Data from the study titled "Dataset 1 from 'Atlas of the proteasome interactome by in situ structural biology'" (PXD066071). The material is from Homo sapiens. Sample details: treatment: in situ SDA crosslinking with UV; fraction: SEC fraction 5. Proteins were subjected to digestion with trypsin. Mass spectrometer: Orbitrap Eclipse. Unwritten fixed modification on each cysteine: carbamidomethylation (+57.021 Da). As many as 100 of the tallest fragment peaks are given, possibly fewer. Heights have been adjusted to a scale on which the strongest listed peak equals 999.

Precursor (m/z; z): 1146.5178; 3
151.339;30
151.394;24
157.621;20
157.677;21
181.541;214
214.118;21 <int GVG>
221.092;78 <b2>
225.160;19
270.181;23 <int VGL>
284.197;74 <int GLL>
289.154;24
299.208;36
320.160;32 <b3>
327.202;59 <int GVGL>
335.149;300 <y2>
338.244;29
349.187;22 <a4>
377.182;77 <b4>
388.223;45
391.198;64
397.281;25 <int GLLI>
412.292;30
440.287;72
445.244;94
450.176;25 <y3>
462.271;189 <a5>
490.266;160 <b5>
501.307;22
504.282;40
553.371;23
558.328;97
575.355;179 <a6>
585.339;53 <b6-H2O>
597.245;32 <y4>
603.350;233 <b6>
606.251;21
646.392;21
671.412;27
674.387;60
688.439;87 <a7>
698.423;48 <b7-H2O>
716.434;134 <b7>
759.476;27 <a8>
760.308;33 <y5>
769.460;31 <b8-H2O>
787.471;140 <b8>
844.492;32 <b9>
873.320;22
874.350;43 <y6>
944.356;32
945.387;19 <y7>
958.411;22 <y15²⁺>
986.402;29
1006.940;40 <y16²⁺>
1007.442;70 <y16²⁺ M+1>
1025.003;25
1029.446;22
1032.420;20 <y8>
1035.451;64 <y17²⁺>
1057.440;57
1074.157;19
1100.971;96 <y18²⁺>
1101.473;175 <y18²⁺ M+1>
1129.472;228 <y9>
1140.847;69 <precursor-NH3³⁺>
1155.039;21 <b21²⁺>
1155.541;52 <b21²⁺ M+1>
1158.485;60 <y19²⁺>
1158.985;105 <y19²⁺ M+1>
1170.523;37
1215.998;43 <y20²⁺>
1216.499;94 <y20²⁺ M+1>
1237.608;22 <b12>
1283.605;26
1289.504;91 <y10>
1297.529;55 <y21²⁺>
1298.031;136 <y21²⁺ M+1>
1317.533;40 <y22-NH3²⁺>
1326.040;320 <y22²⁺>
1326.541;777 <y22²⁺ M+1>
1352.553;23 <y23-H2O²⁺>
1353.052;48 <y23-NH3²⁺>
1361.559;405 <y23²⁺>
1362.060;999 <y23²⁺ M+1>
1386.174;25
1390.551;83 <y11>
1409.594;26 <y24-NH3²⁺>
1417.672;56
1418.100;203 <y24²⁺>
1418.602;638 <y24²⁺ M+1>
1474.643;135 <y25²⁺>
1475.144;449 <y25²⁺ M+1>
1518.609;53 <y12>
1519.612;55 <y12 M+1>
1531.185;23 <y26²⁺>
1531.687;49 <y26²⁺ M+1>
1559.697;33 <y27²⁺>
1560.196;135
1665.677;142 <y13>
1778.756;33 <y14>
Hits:
  YGVGLLIAGYDDMGPHIFQTCPSANYFDCR: confident
Modifications: only the fixed ones; Precursor mass error: +0.0 ppm; Cleavages seen: 27 of 29; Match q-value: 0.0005; Protein: Proteasome subunit alpha type-1 (PSMA1, P25786); Position in protein: 128-157; Protein's organism: Homo sapiens; Observed mass: 3436.532 Da; Order not shown by the fragments: Y1-G2, C29-R30